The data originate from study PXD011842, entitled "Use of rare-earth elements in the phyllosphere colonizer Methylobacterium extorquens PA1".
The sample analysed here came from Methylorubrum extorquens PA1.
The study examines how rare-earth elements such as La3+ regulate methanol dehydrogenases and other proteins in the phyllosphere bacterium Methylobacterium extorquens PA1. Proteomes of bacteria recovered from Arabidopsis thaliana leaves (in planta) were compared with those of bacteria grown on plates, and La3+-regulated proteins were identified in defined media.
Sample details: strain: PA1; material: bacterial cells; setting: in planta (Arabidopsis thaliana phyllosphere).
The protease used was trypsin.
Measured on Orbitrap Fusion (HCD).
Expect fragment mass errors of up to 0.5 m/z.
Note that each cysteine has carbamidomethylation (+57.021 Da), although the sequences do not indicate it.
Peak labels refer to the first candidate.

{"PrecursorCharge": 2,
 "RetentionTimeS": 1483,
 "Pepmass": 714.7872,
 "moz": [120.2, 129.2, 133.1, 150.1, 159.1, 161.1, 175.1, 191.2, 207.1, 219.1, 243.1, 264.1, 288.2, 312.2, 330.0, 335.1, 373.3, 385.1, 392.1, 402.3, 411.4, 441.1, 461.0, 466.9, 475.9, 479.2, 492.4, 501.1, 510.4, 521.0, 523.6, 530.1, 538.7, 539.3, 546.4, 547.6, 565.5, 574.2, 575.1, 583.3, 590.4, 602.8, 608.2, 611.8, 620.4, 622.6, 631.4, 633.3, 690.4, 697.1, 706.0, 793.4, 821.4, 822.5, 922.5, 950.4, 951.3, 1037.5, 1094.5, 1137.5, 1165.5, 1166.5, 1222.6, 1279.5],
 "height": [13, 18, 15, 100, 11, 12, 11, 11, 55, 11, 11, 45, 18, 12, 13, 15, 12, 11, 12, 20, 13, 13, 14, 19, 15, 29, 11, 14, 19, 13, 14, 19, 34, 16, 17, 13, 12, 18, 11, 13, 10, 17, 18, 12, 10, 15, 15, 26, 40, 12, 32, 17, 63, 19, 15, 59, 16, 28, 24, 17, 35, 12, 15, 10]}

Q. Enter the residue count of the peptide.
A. 15 residues.

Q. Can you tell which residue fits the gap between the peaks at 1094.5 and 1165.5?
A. It works out to 71.0, which fits alanine (A) (residue mass 71.0).

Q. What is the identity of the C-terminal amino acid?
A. Methionine, written M.

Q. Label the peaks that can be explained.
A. 129.2 [a1]; 150.1 [y1]; 207.1 [y2]; 264.1 [y3]; 288.2 [b2]; 335.1 [y4]; 385.1 [b3-NH3]; 392.1 [y5]; 402.3 [b3]; 411.4 [b8^2]; 475.9 [b9^2]; 479.2 [y6]; 546.4 [b5]; 583.3 [b12^2]; 608.2 [y7]; 633.3 [b6]; 690.4 [b7]; 706.0 [prec-H2O^2]; 793.4 [a8]; 821.4 [b8]; 822.5 [b8 M+1]; 950.4 [b9]; 951.3 [b9 M+1]; 1037.5 [b10]; 1094.5 [b11]; 1137.5 [a12]; 1165.5 [b12]; 1166.5 [b12 M+1]; 1222.6 [b13]; 1279.5 [b14]

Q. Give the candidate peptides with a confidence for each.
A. RMNSGSGMESGAGGM (almost certain, 99%)

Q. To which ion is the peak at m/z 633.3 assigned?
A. The peak at m/z 633.3 belongs to b6, i.e. the first 6 residues (RMNSGS), charge 1+.

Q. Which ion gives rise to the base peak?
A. m/z 150.1 corresponds to y1, i.e. the last residue (M), charge 1+.

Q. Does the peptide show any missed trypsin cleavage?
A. Uncut after R1; total 1.